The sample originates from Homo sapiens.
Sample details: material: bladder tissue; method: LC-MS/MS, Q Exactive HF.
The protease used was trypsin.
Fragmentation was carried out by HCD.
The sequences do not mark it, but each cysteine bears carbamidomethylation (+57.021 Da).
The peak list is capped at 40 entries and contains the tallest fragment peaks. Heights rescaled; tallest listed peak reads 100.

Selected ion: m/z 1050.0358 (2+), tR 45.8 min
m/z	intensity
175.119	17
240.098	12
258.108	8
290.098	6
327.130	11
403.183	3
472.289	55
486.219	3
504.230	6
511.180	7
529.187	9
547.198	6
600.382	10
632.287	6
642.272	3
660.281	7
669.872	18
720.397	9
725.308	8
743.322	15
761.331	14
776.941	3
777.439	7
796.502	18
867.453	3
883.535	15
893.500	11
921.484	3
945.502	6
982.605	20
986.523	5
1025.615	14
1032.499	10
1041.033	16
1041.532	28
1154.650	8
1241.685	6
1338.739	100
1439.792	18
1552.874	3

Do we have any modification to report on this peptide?
No, nothing to report.

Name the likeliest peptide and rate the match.
EQSSDLTPSGDVSPVKPLSR (0.99)

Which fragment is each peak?
175.119  y1
240.098  b2-H2O
258.108  b2
290.098  int. SSD
327.130  b3-H2O
403.183  int. SSDL
472.289  y4
529.187  b5-H2O
547.198  b5
600.382  y5
632.287  a6
642.272  b6-H2O
660.281  b6
669.872  y13^2
720.397  y14^2
743.322  b7-H2O
761.331  b7
776.941  y15^2
796.502  y7
883.535  y8
921.484  y18^2
982.605  y9
1041.033  prec-H2O^2
1041.532  prec-NH3^2
1154.650  y11
1241.685  y12
1338.739  y13
1439.792  y14
1552.874  y15